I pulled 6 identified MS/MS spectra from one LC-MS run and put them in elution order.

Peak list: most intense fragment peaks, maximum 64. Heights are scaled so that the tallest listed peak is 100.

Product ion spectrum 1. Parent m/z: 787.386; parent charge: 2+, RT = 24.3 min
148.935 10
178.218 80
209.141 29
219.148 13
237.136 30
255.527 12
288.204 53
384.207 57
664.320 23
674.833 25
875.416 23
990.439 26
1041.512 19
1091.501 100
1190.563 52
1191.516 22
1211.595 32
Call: FVHVTDDSNGVDLR, probability 90%
Share of listed intensity explained: 67%; Protein: Uncharacterized protein (I4F81_005687, A0ACC3BZ39)
Labelled peaks: 209.14: int VH-CO, 219.15: a2, 237.14: int VH, 288.20: y2, 384.21: b3, 664.32: y12++, 875.42: y8, 990.44: y9, 1091.50: y10, 1190.56: y11

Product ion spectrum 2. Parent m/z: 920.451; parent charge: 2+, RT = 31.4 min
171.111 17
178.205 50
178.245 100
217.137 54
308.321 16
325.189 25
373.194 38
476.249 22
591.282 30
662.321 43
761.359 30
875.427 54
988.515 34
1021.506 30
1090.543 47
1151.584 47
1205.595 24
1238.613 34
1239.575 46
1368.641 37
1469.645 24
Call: MIQTQSYLNVADNSGAK, probability 99%
Share of listed intensity explained: 44%; Protein: Large ribosomal subunit protein uL14c (rpl14, M9PRS7)
Labelled peaks: 217.14: a2, 373.19: b3, 476.25: y5, 591.28: y6, 662.32: y7, 875.43: y9, 988.52: y10, 1151.58: y11, 1238.61: y12

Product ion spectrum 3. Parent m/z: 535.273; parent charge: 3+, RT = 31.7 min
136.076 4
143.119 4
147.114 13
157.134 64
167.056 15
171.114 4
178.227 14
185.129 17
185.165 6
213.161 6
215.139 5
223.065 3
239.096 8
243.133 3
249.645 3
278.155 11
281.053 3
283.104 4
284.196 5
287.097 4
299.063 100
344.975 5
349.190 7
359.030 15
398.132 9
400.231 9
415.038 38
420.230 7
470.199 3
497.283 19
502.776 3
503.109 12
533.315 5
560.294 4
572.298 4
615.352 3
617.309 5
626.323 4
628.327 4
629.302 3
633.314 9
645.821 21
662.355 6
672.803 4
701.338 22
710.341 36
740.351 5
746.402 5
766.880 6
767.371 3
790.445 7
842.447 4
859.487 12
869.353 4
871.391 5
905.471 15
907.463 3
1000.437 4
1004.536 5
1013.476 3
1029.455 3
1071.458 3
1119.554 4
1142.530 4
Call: ALEGNDVDKELAAMK, probability 99%
Share of listed intensity explained: 41%; Protein: Uncharacterized protein (I4F81_006798, A0ACC3C2R1)
Labelled peaks: 147.11: y1, 157.13: a2, 185.13: b2, 278.16: y2, 287.10: int GND, 349.19: y3, 420.23: y4, 502.78: y9++, 533.32: y5, 560.29: y10++, 617.31: y11++, 645.82: y12++, 662.36: y6, 701.34: y13-H2O++, 710.34: y13++, 766.88: y14++, 790.45: y7, 905.47: y8, 1004.54: y9, 1119.55: y10
Probable co-eluting peptide: VALVYGQMNEPPGAR, charge 3, m/z 534.61; its peaks: 171.11: b2, 284.20: b3, 400.23: y4, 497.28: y5, 626.32: y6

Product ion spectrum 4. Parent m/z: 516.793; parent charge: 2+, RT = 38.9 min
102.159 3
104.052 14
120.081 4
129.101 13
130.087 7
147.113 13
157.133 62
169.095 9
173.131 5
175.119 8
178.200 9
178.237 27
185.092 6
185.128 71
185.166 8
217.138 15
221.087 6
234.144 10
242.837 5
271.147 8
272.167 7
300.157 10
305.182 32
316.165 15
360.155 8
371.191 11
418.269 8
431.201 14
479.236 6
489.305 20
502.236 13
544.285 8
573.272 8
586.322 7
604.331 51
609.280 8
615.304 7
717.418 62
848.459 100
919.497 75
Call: IAMLDAIASK, probability 99%
Share of listed intensity explained: 76%; Protein: ATP synthase subunit delta, chloroplastic (atpD, M9PRZ7)
Labelled peaks: 104.05: Imm-M, 129.10: y1-H2O, 130.09: y1-NH3, 147.11: y1, 157.13: a2, 185.13: b2, 234.14: y2, 300.16: int LDA, 305.18: y3, 316.17: b3, 371.19: int DAIA, 418.27: y4, 489.31: y5, 544.29: b5, 586.32: y6-H2O, 604.33: y6, 717.42: y7, 848.46: y8, 919.50: y9

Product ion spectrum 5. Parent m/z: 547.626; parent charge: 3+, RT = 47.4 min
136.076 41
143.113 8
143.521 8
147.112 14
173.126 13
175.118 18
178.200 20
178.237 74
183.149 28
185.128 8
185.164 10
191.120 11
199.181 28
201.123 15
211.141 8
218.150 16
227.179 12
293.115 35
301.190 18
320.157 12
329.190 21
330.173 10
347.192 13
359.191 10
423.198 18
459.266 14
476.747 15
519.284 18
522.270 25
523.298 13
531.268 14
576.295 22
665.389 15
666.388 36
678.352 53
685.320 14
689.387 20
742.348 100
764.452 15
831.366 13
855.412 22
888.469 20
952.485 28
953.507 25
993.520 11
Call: LLYEVAPIGYVM(+15.99)EK, probability 99%
Share of listed intensity explained: 41%; Protein: Uncharacterized protein (I4F81_012594, A0ACC3CJY5)
Labelled peaks: 136.08: Imm-Y, 147.11: y1, 199.18: a2, 227.18: b2, 359.19: y3-CH4SO, 423.20: y3, 476.75: y8++, 519.28: b4, 678.35: y6-CH4SO, 685.32: y5, 689.39: b6, 742.35: y6, 855.41: y7, 952.49: y8

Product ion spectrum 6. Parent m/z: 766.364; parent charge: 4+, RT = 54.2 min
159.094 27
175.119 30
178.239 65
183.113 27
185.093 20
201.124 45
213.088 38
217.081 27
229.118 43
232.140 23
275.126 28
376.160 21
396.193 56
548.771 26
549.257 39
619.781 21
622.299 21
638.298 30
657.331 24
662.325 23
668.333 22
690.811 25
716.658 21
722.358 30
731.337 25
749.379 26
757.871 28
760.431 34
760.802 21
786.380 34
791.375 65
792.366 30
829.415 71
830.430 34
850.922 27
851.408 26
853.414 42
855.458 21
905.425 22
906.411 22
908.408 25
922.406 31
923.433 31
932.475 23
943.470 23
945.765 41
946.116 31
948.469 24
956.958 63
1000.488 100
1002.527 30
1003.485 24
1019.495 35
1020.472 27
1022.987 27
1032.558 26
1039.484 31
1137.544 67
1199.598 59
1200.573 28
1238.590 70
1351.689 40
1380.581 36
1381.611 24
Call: LDPEGHQLEMPDYWLTHGNPWEIER, probability 90%
Share of listed intensity explained: 33%; Protein: Uncharacterized protein (I4F81_011762, A0ACC3CG76)
Labelled peaks: 159.09: Imm-W, 175.12: y1, 201.12: a2, 229.12: b2, 638.30: y15+++, 662.33: int PEGHQL, 829.42: y6, 850.92: y13++, 908.41: y14++, 943.47: y7, 956.96: y15++, 1000.49: y8, 1019.50: b9, 1137.54: y9, 1238.59: y10, 1351.69: y11

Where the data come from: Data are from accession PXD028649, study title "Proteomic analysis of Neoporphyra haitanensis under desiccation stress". Organism of origin: Pyropia haitanensis. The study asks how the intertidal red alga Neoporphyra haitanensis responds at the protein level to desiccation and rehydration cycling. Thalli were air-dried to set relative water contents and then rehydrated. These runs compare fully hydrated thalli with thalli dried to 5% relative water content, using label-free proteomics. The sample: material: thalli; treatment: desiccation to 5% relative water content. The sample was digested using trypsin. Run on Orbitrap Fusion Lumos, fragmented with HCD.